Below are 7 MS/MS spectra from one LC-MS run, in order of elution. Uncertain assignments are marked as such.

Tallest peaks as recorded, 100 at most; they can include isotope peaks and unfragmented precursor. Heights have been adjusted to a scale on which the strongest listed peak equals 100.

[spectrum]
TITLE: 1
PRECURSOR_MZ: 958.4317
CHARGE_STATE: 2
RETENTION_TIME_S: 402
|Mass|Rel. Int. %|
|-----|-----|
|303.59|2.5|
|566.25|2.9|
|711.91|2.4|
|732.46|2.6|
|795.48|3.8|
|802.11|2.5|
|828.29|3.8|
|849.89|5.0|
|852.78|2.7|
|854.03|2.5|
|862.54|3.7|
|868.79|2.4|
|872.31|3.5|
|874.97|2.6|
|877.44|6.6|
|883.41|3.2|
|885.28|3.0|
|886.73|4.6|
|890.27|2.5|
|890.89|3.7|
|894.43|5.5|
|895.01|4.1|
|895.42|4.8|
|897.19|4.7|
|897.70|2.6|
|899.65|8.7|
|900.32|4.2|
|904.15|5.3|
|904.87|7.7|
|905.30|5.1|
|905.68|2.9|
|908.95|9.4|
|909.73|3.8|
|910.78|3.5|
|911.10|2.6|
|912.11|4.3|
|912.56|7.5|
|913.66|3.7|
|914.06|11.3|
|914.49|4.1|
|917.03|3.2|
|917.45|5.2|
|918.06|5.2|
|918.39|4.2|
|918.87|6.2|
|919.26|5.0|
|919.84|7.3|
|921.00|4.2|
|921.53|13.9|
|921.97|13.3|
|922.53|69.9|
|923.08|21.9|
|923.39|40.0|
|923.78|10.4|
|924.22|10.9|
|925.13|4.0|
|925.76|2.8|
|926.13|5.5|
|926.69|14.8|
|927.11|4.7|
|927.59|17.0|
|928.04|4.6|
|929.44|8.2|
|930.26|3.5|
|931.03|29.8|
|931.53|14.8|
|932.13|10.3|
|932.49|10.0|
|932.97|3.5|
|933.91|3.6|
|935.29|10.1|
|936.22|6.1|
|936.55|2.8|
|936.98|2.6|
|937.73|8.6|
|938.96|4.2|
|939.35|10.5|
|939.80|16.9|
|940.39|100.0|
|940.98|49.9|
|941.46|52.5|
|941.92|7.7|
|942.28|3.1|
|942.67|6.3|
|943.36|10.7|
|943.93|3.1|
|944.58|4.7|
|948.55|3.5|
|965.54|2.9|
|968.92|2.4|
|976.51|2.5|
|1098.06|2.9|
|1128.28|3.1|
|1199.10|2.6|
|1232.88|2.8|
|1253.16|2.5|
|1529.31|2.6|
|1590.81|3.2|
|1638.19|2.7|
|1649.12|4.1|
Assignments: no ion series assigned
Possible identities: no peptide assigned
Measured neutral mass: 1914.849 Da

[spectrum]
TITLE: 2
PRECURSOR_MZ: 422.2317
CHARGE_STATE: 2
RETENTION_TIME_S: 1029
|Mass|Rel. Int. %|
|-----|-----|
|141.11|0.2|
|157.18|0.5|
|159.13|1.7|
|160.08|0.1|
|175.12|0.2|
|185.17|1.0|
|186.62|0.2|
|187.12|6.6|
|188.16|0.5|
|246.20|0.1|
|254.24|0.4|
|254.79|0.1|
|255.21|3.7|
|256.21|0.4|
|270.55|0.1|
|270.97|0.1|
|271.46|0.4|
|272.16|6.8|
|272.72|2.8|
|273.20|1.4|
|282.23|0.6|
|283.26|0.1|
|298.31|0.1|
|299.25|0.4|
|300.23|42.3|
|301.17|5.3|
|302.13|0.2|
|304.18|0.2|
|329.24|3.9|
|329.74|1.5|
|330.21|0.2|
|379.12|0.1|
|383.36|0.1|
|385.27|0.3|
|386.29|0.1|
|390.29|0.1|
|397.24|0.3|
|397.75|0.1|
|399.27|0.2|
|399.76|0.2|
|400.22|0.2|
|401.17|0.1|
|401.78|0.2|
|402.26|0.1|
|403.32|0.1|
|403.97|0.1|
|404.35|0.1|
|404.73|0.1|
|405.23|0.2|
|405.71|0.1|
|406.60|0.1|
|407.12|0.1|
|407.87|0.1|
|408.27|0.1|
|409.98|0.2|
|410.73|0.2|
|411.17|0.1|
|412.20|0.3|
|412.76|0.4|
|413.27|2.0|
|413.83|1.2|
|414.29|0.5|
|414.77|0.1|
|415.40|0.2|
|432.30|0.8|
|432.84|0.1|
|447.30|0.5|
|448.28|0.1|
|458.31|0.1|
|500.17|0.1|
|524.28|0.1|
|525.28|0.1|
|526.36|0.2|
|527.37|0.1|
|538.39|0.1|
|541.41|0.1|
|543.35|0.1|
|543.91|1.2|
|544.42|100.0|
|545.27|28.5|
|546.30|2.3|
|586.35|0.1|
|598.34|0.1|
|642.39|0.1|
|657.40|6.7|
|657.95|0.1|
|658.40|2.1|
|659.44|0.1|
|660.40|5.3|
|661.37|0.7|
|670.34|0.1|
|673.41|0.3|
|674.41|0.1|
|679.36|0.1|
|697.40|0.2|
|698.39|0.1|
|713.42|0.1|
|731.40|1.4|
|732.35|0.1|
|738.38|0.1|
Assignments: 544.42 [y6], 272.72 [y6^2], 657.40 [y7 +I], 329.24 [y7^2], 187.12 [b2 +DA], 300.23 [b3 +I], 272.16 [a3], 545.27 [y6 isotope]
Possible identities: {"DAIPGGSVK": "moderate"}
Measured neutral mass: 842.449 Da

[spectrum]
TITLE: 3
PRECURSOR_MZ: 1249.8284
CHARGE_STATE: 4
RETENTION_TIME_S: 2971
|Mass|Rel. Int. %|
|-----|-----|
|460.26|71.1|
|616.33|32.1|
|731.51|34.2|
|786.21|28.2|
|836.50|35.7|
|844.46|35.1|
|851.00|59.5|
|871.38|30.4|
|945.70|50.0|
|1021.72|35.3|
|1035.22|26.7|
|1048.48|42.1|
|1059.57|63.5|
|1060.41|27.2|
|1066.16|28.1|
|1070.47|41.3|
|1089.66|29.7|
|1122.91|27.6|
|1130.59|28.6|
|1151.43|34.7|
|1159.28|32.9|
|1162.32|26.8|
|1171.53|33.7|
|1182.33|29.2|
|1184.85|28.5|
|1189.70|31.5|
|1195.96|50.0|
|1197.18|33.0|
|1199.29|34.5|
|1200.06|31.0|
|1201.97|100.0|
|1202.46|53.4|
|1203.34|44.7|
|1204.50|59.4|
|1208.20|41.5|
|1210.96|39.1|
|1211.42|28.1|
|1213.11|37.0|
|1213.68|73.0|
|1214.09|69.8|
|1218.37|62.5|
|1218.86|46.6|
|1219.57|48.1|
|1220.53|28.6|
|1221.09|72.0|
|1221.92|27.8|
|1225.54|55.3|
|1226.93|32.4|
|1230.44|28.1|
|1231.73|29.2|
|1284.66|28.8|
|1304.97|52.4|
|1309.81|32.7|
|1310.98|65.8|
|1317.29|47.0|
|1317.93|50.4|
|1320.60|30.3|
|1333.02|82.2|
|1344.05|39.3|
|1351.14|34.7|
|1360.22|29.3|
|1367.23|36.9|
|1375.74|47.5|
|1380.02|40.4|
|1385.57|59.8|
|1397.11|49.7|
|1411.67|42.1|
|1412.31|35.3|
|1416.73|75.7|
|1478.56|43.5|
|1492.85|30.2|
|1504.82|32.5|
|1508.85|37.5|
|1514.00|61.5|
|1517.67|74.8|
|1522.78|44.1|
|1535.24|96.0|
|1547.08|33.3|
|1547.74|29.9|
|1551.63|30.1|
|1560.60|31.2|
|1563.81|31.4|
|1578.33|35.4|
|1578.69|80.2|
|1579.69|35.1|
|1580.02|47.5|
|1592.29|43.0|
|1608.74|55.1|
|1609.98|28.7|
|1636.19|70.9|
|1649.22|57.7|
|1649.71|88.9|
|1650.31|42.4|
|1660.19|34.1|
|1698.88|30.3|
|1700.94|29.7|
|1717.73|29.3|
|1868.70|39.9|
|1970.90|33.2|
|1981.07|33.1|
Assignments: no ion series assigned
Possible identities: no peptide assigned
Measured neutral mass: 4995.284 Da

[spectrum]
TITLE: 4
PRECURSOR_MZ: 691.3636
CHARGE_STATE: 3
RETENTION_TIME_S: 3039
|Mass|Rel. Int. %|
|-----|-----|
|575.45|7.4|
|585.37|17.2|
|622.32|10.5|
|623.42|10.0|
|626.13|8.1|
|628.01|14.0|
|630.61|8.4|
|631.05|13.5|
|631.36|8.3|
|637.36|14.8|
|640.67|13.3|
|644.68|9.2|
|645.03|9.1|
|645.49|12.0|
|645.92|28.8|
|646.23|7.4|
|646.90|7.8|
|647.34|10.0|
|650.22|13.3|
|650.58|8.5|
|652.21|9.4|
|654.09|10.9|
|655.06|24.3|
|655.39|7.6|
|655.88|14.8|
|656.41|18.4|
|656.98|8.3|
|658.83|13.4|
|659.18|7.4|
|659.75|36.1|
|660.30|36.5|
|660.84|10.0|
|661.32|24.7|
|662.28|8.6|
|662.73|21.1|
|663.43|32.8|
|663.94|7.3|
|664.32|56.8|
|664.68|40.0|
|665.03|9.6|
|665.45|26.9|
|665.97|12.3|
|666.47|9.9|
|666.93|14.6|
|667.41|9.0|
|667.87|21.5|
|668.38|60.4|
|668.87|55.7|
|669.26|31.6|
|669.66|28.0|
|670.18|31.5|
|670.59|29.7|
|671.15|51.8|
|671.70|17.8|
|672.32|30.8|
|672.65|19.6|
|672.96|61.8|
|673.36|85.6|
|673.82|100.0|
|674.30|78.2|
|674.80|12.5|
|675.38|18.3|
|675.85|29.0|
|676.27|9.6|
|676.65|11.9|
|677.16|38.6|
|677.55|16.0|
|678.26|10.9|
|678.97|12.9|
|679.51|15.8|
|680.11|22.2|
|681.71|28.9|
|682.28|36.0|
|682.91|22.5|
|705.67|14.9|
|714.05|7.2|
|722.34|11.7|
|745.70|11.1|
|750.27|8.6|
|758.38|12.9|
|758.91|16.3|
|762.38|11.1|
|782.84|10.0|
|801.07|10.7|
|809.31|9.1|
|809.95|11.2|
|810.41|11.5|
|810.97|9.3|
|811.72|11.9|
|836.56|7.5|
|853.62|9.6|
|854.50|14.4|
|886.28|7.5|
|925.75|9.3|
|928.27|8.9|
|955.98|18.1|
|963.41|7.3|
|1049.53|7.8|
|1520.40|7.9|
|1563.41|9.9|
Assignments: no ion series assigned
Possible identities: unassigned
Measured neutral mass: 2071.069 Da

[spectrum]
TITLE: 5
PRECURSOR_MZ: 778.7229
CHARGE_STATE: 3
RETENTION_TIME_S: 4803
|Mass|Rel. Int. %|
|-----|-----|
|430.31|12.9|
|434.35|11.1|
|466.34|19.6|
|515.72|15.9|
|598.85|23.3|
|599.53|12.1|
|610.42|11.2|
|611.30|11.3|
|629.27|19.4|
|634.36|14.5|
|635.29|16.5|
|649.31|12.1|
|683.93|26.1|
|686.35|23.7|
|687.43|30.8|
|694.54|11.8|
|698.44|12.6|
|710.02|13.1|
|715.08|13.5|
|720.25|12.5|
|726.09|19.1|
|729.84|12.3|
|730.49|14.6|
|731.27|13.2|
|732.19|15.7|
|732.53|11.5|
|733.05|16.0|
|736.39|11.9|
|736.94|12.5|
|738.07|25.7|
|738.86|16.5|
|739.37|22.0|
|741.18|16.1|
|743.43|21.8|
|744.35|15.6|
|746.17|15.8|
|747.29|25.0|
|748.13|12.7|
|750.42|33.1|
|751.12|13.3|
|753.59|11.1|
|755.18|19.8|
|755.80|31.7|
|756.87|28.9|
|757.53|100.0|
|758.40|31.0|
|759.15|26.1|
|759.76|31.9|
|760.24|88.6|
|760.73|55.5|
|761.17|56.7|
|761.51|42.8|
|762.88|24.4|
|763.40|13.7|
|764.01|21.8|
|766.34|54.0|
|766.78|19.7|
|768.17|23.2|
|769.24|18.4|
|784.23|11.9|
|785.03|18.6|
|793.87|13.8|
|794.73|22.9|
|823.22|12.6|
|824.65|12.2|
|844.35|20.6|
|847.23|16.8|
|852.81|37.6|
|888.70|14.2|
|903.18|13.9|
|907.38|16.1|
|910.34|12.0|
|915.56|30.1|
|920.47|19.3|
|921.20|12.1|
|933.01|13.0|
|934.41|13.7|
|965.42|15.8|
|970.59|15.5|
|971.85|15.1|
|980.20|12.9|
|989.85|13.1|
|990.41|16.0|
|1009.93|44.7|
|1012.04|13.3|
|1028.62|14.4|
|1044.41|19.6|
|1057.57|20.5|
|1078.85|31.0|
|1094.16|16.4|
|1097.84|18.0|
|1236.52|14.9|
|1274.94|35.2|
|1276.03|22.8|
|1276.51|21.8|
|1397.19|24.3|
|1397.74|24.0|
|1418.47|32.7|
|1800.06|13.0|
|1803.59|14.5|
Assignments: 466.34 [y4], 629.27 [y5 +Y], 686.35 [y6 +G], 757.53 [y7 +A], 920.47 [y8 +Y], 933.01 [y17^2], 989.85 [y18^2 +I], 824.65 [b15^2], 852.81 [b16^2 +G], 934.41 [b17^2 +Y], 1094.16 [b20^2 +TAF], 611.30 [y5-H2O or y11^2], 739.37 [y14^2 or y7-H2O], 758.40 [y7 isotope]
Possible identities: {"LLEIEEELGSTAQYAGYTAFK picked at isotope +1": "high"}
Mods: none
Share of listed intensity explained: 16%
Measured neutral mass: 2333.147 Da (M+1 peak)

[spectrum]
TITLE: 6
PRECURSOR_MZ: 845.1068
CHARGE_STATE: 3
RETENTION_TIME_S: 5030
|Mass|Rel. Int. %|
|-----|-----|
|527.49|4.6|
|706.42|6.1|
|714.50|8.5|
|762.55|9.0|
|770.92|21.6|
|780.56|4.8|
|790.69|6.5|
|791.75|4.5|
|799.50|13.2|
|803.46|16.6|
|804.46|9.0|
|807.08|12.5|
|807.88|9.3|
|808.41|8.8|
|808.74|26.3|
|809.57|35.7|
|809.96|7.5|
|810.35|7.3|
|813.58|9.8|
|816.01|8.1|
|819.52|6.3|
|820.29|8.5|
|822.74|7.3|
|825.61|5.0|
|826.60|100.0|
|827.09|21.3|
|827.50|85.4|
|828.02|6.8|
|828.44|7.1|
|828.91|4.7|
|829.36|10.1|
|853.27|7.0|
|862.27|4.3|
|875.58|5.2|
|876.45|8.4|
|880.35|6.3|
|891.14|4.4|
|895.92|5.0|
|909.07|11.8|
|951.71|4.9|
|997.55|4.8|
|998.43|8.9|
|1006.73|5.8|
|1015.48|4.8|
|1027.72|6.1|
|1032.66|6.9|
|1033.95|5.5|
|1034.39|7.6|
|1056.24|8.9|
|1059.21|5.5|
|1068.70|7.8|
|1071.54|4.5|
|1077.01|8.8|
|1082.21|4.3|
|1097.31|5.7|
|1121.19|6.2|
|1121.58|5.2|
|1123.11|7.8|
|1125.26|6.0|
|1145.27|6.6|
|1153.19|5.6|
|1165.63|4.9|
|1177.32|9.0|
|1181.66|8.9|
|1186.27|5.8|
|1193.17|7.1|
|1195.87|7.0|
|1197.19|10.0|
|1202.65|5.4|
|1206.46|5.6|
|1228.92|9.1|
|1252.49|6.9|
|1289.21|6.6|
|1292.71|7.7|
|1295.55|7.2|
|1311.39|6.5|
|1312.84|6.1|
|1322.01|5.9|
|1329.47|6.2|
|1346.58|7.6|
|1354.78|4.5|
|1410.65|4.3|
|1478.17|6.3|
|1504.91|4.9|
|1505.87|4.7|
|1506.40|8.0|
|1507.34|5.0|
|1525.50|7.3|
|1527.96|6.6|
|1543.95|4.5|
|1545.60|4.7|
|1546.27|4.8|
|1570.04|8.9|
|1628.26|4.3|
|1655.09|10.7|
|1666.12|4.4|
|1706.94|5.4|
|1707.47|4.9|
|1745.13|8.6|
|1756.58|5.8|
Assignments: no ion series assigned
Possible identities: unknown
Measured neutral mass: 2532.299 Da

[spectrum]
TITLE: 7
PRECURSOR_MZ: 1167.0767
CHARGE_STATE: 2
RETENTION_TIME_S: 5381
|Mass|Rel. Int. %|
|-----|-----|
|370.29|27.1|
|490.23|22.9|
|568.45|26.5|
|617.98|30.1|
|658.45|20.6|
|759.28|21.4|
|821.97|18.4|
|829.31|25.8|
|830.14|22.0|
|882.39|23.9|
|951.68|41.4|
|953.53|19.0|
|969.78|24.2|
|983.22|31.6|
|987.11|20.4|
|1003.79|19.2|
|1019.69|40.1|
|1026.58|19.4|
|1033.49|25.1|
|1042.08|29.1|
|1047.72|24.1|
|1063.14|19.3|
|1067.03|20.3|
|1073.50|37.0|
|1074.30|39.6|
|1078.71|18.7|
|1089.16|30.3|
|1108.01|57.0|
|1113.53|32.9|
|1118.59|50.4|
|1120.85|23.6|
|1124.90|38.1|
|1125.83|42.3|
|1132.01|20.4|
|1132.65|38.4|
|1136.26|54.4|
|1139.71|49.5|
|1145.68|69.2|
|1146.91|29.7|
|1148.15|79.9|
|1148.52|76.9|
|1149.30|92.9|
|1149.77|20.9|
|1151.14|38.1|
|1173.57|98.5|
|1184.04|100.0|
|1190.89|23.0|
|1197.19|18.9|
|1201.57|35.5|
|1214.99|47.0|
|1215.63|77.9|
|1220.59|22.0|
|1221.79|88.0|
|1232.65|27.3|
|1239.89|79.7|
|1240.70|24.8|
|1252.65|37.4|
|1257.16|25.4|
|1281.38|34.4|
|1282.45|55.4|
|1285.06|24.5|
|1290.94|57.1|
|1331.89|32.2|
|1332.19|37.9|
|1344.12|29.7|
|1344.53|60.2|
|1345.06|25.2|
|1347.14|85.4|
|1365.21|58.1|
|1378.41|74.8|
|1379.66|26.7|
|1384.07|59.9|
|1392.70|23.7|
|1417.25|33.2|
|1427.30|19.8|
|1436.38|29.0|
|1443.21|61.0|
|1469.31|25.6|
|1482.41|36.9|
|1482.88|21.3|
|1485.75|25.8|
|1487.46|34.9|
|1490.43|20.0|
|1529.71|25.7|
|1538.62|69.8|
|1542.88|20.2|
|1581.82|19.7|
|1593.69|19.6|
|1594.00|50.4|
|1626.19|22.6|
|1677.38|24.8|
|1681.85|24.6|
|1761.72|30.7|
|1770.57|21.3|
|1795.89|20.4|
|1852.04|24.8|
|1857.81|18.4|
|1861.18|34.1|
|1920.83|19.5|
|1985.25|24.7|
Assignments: no ion series assigned
Possible identities: not identified
Measured neutral mass: 2332.139 Da

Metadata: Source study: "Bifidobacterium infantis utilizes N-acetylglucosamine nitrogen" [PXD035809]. Species listed for the study: Bifidobacterium longum subsp. infantis and Bifidobacterium longum subsp. infantis ATCC 15697 = JCM 1222 = DSM 20088. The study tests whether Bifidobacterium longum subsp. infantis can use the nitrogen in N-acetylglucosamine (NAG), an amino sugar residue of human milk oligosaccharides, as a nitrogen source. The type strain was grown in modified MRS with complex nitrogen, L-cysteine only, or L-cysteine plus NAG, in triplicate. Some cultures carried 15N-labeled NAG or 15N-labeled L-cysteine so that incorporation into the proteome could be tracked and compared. The digest was prepared with trypsin. Which instrument? Orbitrap Fusion. Fragment tolerance: 0.5 m/z.